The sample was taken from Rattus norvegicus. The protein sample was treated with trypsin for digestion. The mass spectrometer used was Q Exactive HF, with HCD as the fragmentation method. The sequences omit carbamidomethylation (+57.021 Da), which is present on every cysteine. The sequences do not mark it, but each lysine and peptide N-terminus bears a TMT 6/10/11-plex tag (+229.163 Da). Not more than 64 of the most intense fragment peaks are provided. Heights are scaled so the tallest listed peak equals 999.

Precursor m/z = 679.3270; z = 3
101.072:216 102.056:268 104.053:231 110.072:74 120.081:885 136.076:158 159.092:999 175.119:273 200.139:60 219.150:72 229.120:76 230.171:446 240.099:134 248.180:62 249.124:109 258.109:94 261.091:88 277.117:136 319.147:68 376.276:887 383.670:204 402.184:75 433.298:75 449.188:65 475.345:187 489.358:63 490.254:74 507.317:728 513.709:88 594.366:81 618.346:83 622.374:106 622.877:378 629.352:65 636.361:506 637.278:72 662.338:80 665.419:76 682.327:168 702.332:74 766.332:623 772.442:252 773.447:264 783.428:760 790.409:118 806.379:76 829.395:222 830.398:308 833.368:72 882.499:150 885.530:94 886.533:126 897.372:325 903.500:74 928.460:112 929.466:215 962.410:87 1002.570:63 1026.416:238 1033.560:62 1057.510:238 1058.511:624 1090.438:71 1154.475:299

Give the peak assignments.
y1 +K	376.276
y2 +M	507.317
y3 +E	636.361
y4 +F	783.428
y5 +V	882.499
b2 +ME	490.254
b4 +M[Oxidation]E	766.332
b5 +M	897.372
b6 +E	1026.416
b7 +Q	1154.475
y3-18	618.346
b4-64	702.332
internal-EQ-18	240.099
internal-FE-28	249.124
internal-EQ	258.109
internal-EM	261.091
internal-FE	277.117
immonium Q	101.072
immonium E	102.056
immonium M	104.053
immonium F	120.081
cleaved tag	230.171

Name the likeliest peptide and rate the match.
MEM[Oxidation]EMEQVFEMK
Chance of being right: 90%
Competing matches: M[Oxidation]EMEMEQVFEMK 5%
The doubt is over which residue is modified.